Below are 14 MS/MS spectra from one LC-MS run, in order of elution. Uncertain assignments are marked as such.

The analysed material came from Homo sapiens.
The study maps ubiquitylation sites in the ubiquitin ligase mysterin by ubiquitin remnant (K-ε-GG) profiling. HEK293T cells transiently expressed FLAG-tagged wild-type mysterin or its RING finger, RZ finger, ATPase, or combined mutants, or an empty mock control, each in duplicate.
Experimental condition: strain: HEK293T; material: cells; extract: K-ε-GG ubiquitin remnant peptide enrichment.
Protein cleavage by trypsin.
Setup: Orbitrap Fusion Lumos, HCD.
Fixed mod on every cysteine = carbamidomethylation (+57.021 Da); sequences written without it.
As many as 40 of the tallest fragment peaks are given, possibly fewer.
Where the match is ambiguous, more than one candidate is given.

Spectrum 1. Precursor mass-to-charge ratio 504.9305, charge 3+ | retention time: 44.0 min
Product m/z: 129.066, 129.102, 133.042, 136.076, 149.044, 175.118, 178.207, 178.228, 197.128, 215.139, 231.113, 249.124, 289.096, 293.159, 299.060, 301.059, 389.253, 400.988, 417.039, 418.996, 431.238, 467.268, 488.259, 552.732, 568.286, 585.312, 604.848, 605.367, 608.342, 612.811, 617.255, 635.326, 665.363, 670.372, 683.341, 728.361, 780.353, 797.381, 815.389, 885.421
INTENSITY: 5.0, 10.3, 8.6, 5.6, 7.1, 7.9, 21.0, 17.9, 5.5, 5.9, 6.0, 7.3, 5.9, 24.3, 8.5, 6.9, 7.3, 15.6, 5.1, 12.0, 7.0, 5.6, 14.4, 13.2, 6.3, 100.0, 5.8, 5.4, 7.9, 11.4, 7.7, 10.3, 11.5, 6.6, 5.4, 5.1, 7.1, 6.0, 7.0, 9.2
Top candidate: ELK(gg)TDNLPNQAR - 90%
Monoisotopic mass: 1511.7692 Da
Error: +0.3 ppm
Explained intensity: 40%
Bond coverage: 4 of 11
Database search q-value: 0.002
Measured neutral mass: 1511.770 Da
Order taken from the database: E1-N6, N9-A11
Peak identities:
y1	175.118
a2	215.139
y5++	293.159
y4	488.259
y5-NH3	568.286
y5	585.312
b5-H2O	683.341
b6-H2O	797.381
b6	815.389

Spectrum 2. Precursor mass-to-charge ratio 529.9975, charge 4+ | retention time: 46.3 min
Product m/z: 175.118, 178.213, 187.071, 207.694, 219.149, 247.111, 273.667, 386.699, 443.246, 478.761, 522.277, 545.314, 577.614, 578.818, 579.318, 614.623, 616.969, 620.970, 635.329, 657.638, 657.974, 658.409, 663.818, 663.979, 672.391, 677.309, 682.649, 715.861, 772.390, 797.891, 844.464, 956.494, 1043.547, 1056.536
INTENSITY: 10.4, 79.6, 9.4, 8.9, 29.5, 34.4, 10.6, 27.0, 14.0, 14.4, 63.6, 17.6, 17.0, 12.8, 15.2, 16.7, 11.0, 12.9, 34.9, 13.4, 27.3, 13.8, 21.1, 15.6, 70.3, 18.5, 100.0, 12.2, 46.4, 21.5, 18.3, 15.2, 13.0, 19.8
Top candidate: AGEEHYNCISALHK(gg)SMR - 99%
Monoisotopic mass: 2115.9578 Da
Error: +1.4 ppm
Explained intensity: 45%
Bond coverage: 10 of 16
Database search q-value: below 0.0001
Measured neutral mass: 2115.961 Da
Order taken from the database: G2-E4, H5-Y6, N7-C8, K14-M16
Peak identities:
y1	175.118
internal-GE	187.071
y5++	386.699
y6++	443.246
y7++	478.761
y8++	522.277
y13+++	577.614
y9++	578.818
y9++ M+1	579.318
y4	635.329
y16+++	682.649
y11++	715.861
y5	772.390
y8	1043.547

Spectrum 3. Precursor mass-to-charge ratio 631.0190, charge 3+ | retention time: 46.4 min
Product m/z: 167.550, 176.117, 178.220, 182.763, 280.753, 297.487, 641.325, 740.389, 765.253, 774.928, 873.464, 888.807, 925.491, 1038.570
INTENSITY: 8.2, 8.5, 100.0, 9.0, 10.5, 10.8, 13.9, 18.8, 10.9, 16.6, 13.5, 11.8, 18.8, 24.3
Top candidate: DVKPSNVLINK(gg)EGHVK - 90%
Monoisotopic mass: 1890.0323 Da
Error: +1.5 ppm
Explained intensity: 34%
Bond coverage: 5 of 15
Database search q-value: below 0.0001
Measured neutral mass: 1890.035 Da
Order taken from the database: D1-K3, P4-N6, N10-K16
Peak identities:
b6	641.325
b7	740.389
y13++	774.928
y7	925.491
y8	1038.570

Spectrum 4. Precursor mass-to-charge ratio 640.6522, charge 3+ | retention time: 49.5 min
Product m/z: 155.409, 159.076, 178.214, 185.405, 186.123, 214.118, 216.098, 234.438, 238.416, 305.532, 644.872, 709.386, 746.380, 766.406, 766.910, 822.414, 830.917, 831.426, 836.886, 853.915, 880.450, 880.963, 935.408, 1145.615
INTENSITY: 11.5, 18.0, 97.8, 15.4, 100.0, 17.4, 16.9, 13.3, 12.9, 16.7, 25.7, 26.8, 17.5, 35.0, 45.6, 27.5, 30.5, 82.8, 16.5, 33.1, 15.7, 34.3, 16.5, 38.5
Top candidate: NVSQSQMAKLNQQMAK(gg) - 45%; alternatively NVSQSQMAK(gg)LNQQMAK - 15%
These differ only in where the modification sits.
Measured neutral mass: 1918.935 Da
Peak identities, taking the likeliest candidate:
a2	186.123
b2	214.118
y12++	746.380
y14++	853.915
y9	1145.615

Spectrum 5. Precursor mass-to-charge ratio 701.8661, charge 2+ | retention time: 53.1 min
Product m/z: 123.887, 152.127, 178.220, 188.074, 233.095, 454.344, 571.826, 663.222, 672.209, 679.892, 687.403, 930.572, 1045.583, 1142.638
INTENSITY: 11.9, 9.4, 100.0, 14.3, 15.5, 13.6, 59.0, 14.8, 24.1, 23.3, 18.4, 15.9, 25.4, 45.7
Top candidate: MEPDETVK(gg)VLK - 70%; alternatively MEPDETVKVLK(gg) - 20%
These differ only in where the modification sits.
Measured neutral mass: 1401.718 Da
Peak identities, taking the likeliest candidate:
a2	233.095
y9++	571.826
y7	930.572
y8	1045.583
y9	1142.638

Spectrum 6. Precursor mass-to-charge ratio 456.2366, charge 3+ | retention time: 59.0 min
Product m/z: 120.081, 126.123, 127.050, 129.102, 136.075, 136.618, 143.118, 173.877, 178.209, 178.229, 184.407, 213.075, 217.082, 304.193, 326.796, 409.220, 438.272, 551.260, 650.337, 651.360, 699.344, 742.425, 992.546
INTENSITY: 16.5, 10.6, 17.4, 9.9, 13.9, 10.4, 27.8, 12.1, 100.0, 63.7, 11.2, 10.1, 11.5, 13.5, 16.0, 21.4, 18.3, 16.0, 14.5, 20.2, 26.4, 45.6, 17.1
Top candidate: GDTTDLLK(gg)YAR - 90%
Monoisotopic mass: 1365.6888 Da
Error: -0.6 ppm
Explained intensity: 14%
Bond coverage: 3 of 10
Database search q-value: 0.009
Measured neutral mass: 1365.688 Da
Order taken from the database: G1-T4, D5-L7, Y9-R11
Peak identities:
immonium Y	136.075
y3	409.220
y4	651.360
y7	992.546

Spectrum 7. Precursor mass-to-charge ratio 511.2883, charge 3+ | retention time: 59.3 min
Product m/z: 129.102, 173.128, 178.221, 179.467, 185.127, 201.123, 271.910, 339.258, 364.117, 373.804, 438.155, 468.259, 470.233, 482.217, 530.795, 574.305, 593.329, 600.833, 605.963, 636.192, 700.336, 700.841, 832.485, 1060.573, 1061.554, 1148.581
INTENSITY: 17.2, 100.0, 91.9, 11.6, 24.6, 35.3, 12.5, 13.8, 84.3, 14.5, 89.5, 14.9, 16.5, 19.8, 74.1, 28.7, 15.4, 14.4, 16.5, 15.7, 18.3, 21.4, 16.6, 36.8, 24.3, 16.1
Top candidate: TVLASPQK(gg)IEGFK - 90%
Monoisotopic mass: 1530.8406 Da
Error: +1.6 ppm
Explained intensity: 40%
Bond coverage: 4 of 12
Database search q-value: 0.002
Measured neutral mass: 1530.843 Da
Order taken from the database: T1-V2, L3-A4, P6-K8, I9-K13
Peak identities:
y1-H2O	129.102
a2	173.128
b2	201.123
internal-PQK(gg)	468.259
y8++	530.795
y9++	574.305
y5	593.329
y10-H2O++	600.833
y8	1060.573

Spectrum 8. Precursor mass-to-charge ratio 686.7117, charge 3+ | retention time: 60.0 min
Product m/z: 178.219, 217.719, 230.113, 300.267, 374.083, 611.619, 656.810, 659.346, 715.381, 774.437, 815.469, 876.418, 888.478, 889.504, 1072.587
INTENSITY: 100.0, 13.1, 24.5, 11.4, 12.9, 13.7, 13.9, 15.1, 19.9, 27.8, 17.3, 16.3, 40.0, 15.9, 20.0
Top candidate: TQTVSINK(gg)AINTQEVAVK - 60%
Measured neutral mass: 2057.113 Da
Peak identities:
b2	230.113
y7	774.437
y8	888.478
y10	1072.587

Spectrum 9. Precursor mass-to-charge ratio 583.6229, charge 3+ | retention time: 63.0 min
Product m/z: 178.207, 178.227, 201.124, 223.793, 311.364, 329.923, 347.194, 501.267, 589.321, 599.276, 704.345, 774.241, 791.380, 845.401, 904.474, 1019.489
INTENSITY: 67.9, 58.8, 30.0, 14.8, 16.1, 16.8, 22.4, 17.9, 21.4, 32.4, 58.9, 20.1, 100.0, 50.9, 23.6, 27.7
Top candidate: EK(gg)GSTLDLSDLEAEK - 90%
Monoisotopic mass: 1747.8476 Da
Error: -0.4 ppm
Explained intensity: 63%
Bond coverage: 6 of 14
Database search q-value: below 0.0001
Measured neutral mass: 1747.847 Da
Order taken from the database: E1-L6, L11-E12, A13-K15
Peak identities:
internal-LS	201.124
y3	347.194
y5	589.321
b5-H2O	599.276
y6	704.345
y7	791.380
b7	845.401
y8	904.474
y9	1019.489

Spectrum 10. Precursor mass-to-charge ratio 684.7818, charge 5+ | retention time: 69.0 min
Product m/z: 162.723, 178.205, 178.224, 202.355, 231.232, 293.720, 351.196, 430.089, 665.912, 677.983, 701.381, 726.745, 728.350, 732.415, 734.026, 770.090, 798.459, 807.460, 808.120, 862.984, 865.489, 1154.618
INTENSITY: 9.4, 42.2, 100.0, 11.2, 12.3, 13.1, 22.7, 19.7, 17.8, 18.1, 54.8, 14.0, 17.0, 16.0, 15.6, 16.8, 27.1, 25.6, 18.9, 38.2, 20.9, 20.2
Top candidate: IGPK(gg)KPLPDHVSIVEPKDEILPTTPISEQK - 30%; alternatively IGPKK(gg)PLPDHVSIVEPKDEILPTTPISEQK - 25%
These differ only in where the modification sits.
Measured neutral mass: 3418.873 Da
Peak identities, taking the likeliest candidate:
y6++	351.196
y6	701.381
b14++	798.459
b21+++	807.460
b15++	862.984

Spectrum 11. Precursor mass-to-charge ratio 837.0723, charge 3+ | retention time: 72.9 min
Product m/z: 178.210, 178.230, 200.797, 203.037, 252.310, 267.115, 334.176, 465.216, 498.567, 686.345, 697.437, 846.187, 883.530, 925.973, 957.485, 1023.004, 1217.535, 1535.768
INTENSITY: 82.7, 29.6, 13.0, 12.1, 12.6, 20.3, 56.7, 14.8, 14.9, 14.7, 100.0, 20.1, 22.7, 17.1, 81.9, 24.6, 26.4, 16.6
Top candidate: AVYMMPTEGDDSSK(gg)SVPLALQR - 60%
Measured neutral mass: 2508.195 Da
Peak identities:
b3	334.176
b4	465.216
y6	697.437
y8	883.530
y17++	957.485
y18++	1023.004

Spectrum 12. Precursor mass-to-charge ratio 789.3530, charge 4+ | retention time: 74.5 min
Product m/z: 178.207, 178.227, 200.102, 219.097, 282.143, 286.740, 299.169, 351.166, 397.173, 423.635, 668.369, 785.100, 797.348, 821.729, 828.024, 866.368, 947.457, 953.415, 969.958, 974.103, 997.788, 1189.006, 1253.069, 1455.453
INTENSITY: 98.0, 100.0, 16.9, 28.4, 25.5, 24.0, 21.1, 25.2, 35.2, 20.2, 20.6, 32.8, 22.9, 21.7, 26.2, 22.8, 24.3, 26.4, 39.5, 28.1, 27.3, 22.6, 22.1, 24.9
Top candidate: QAVDFLSNEGHIYSTVDDDHFK(gg)STDAE - 60%
Measured neutral mass: 3153.383 Da
Peak identities:
b2	200.102
y2	219.097
b3-NH3	282.143
b3	299.169
b4-NH3	397.173
parent-NH3++++	785.100
y13++	797.348
y20-NH3++	1189.006

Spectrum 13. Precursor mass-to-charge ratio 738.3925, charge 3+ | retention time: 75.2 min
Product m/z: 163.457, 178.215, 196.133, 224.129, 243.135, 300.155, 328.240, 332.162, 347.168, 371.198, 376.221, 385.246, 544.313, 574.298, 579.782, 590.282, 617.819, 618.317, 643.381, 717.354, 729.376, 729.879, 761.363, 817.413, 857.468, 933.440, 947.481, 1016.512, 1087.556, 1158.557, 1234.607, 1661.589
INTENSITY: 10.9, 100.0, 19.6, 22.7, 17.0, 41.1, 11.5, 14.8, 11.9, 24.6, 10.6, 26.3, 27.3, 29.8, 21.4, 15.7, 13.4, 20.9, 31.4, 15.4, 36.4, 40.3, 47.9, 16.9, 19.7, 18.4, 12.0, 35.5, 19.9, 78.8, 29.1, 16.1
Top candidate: LEGIPAYIVVPQTAPDCK(gg)K - 75%; alternatively LEGIPAYIVVPQTAPDCKK(gg) - 15%
These differ only in where the modification sits.
Measured neutral mass: 2212.156 Da
Peak identities, taking the likeliest candidate:
b2	243.135
b3	300.155
internal-PAY	332.162
internal-YIV	376.221
internal-PAYIV	544.313
y9++	579.782
internal-PAYIVV	643.381
y5	761.363
b8	857.468
y7	933.440
y9	1158.557

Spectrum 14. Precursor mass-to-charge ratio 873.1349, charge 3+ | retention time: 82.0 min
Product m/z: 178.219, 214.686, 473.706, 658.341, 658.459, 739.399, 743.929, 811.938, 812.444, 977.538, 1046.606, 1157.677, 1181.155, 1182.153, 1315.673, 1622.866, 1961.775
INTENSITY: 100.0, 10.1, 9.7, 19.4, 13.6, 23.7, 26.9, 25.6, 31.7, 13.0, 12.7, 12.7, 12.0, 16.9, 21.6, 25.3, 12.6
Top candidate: QQPPAVQFVPPLPEWK(gg)TSAVQR - 60%
Measured neutral mass: 2616.383 Da
Peak identities:
y10++	658.341
y13++	811.938
y13++ M+1	812.444
y20++	1181.155
y10	1315.673
y13	1622.866